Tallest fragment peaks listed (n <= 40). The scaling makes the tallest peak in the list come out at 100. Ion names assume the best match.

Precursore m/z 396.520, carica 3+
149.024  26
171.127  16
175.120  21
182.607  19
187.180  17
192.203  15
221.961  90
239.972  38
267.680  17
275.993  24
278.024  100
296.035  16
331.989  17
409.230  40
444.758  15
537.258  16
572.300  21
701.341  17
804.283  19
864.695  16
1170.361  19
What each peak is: 409.23 -> y_3; 572.30 -> y_4; 175.12 -> y_1; 701.34 -> y_5; 537.26 -> y_8++
Assignment: NDEKEYPHR (high, 99%)
Mods: none
Matched intensity: 20%
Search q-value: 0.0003
Protein: DNA polymerase beta (POLB, P06746)
Protein positions: 245-253
Species: Homo sapiens
Neutral mass: 1186.538 Da

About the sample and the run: Sampled organism(s): Homo sapiens. The sample was digested using trypsin. Spectra were recorded on Orbitrap Exploris 480 using HCD fragmentation.